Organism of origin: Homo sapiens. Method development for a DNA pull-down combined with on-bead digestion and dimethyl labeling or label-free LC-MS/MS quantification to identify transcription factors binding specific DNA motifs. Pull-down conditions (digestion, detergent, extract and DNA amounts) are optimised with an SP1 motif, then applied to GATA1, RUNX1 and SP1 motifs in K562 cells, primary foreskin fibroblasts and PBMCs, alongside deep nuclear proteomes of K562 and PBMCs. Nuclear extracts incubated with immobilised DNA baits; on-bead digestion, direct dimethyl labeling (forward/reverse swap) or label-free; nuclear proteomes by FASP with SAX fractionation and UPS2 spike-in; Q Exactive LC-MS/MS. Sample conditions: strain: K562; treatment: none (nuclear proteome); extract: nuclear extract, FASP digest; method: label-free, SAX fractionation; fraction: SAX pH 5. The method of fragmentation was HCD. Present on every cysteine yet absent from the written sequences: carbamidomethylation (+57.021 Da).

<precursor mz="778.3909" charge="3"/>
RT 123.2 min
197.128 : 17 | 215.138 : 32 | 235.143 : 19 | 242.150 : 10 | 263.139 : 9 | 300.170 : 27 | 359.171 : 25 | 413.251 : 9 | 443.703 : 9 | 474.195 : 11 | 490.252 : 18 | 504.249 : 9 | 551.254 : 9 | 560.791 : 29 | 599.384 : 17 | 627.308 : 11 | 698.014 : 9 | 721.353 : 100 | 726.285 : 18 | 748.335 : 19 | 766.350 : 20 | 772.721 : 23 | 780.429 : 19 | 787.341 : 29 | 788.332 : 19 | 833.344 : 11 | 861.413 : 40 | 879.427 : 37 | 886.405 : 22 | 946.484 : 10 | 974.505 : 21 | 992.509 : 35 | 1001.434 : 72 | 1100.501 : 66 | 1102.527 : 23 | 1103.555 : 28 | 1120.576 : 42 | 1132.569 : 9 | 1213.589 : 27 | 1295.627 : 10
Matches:
#1 ELSANHNILQIVDVCHDVEK [99%]
PTMs: only the fixed ones
Molecular formula: C99H161N29O34S
Calculated mass: 2332.1481 Da
Intensity explained: 61%
Protein's organism: Homo sapiens
Order not fixed by the main ion series: E1-N7, D17-K20
Explained peaks:
a2 215.138
int(LQ) 242.150
y7++ 443.703
y4 490.252
b10++ 560.791
y5 627.308
b7-H2O 748.335
b7 766.350
prec-NH3+++ 772.721
y6 787.341
b8-H2O 861.413
b8 879.427
y7 886.405
b9-H2O 974.505
b9 992.509
y8 1001.434
y9 1100.501
b10-NH3 1103.555
b10 1120.576
y10 1213.589